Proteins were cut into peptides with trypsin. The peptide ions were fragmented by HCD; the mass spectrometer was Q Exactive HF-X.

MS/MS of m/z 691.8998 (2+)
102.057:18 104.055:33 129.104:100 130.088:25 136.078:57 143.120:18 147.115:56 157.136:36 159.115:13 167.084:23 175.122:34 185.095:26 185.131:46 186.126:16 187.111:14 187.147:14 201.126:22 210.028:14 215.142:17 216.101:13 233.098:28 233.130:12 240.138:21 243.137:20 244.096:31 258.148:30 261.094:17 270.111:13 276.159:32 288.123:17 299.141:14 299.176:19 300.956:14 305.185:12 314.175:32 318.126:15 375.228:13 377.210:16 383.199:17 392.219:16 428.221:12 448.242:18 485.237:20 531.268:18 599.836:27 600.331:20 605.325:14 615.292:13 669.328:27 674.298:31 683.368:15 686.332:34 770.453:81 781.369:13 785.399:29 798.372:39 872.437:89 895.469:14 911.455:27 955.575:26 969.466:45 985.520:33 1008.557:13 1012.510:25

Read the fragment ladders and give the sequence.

The precursor ion at m/z 691.8998 carries charge 2+, so its neutral mass is 1381.785 Da.

Start at 19.018 (water plus a proton) and follow the y series from the C-terminus:
y1 147.115: +128.097 = K
y2 276.159: +129.044 = E
y3 375.228: +99.069 = V
y(n) 770.453: +395.225 = residues not identified by this step
y(n) 955.575: +185.122 = a gap consistent with G + K
Last y ion to MH+: 427.22 = residues not identified by this step

The b-ion series, read from the N-terminus, with a start of 1.007 (one proton):
b2 185.131: +184.124 = a gap consistent with A + L/I
b3 299.176: +114.045 = N
b4 428.221: +129.045 = E
b5 485.237: +57.016 = G
b(n) 895.469: +410.232 = residues not identified by this step
b(n) 1008.557: +113.088 = L/I
Last b ion to whole peptide (MH+, less water): 356.22 = residues not identified by this step

The complement of y 770.453 lies 128.11 from b 485.237: K
The complement of y 770.453 lies 282.12 from b 895.469: residues not identified by this step

What the steps support is [184.124 Da]NEGK[282.12 Da]LVEK; they leave the rest open. Each L may be isoleucine.

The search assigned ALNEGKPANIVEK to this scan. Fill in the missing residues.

- AL: calculated 184.121, observed 184.124
- PAN: calculated 282.133, observed 282.12
Total: 1381.757 Da calculated, 1381.785 Da from the precursor.

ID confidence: very strong
Annotation:
  147.115 y_1
  276.159 y_2
  375.228 y_3
  770.453 y_7
  955.575 y_9
  599.836 y_11 2+
  185.131 b_2
  299.176 b_3
  428.221 b_4
  485.237 b_5
  895.469 b_9
  448.242 b_9 2+
  1008.557 b_10
  129.104 y_1-H2O
  130.088 y_1-NH3
  258.148 y_2-H2O
  157.136 a_2
  102.057 immonium E